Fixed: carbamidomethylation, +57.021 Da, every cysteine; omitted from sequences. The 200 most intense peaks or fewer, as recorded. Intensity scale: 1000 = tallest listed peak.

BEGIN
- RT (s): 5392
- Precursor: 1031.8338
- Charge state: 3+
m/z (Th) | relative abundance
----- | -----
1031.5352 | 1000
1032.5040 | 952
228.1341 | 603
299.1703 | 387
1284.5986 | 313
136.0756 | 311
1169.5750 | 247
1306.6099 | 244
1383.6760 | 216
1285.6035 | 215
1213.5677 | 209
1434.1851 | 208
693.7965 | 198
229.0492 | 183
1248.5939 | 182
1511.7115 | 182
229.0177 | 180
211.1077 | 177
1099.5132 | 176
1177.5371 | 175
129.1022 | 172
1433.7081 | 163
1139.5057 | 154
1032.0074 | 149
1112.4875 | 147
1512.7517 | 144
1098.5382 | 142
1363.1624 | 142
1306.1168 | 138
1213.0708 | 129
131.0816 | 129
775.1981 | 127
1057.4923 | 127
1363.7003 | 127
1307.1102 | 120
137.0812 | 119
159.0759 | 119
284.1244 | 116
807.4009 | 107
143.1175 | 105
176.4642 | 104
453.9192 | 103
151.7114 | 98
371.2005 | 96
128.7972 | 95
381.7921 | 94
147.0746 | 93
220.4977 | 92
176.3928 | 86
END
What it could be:
1) VQAALDAALQDEDEIQVDASSFESTANKK (90%)
Modified residues: none
Calculated mass: 3092.4786 Da
Error: +0.3 ppm
Backbone bonds with an ion: 11 of 28
Protein's organism: Homo sapiens
Order not fixed by the main ion series: V1-Q2, A4-L5, L9-I15, S20-K29
Matched peaks: y10+ = 1098.54 | y11+ +A = 1169.58 | y12+ +D = 1284.60 | y13+ +V = 1383.68 | y14+ +Q = 1511.71 | y21++ = 1177.54 | y22++ +A = 1213.07 | y23++ +A = 1248.59 | y24++ +D = 1306.12 | y27++ +AAL = 1433.71 | b2+ +VQ = 228.13 | b3+ +A = 299.17 | y1-H2O+ = 129.10 | y20-NH3++ = 1112.49 | b2-NH3+ = 211.11 | internal AS-CO = 131.08 | internal AS = 159.08 | y22++ iso1 = 1213.57 | y12+ iso1 = 1285.60 | y24++ iso1 = 1306.61 | y24++ iso2 = 1307.11

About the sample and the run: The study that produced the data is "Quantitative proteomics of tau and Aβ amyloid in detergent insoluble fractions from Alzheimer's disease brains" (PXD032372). Biological source: Homo sapiens. Sample conditions: material: frontal cortex; clinical group: Alzheimer's disease. Proteins were subjected to digestion with trypsin. Precursors were fragmented using HCD; instrument: Orbitrap Eclipse.